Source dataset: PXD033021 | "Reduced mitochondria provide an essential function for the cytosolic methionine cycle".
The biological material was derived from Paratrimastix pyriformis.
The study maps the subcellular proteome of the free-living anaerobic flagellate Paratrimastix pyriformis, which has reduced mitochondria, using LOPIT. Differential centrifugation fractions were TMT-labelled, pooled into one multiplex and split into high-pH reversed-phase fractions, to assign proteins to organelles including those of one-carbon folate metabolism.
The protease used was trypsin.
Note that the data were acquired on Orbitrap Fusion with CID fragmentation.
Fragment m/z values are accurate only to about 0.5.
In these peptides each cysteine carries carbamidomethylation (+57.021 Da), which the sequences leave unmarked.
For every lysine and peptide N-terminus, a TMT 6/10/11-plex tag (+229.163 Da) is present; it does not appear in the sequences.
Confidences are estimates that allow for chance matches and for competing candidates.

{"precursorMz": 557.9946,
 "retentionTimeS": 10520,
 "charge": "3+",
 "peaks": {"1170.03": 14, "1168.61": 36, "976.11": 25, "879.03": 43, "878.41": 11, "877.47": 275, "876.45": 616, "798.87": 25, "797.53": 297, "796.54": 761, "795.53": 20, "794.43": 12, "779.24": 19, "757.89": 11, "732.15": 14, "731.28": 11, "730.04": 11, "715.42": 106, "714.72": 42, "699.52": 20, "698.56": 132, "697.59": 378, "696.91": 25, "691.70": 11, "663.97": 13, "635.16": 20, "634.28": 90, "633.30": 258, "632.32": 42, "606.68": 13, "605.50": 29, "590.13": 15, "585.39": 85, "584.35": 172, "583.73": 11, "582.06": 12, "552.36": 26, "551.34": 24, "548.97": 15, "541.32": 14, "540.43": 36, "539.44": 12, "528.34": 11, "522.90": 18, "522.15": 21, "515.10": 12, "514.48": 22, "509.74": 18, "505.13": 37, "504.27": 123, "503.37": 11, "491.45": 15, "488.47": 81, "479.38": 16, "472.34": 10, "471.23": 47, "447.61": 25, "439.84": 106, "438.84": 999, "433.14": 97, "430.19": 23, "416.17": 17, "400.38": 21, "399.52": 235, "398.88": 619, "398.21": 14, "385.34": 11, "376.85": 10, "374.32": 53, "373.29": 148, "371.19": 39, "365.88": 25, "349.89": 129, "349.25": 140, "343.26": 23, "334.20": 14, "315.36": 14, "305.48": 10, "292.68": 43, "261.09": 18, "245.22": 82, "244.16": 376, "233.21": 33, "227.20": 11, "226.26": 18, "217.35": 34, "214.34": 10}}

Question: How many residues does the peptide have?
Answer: Peptide length = 12 residues.

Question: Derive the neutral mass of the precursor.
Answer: 1670.962 Da. Working: subtract the proton mass 1.00728 from the m/z, then multiply by 3.

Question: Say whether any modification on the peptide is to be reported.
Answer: Modifications to report: none.

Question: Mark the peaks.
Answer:
| m/z | ion |
|---|---|
| 244.16 | y2 +PQ |
| 504.27 | y4 +PY |
| 632.32 | y5 +Q |
| 876.45 | y7 +PF |
| 343.26 | b1 +L |
| 471.23 | b2 +Q |
| 584.35 | b3 +L |
| 697.59 | b4 +L |
| 349.25 | b4^2 |
| 796.54 | b5 +V |
| 398.88 | b5^2 |
| 1168.61 | b8 +PFQ |
| 633.30 | b9^2 +P |
| 715.42 | b10^2 +Y |
| 472.34 | b2 13C |
| 505.13 | y4 13C |
| 585.39 | b3 13C |
| 698.56 | b4 13C |
| 797.53 | b5 13C |
| 877.47 | y7 13C |

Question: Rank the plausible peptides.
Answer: LQLLVPFQPYPQ
Assignment confidence: 99%

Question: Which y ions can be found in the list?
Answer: y2, y4, y5 and y7.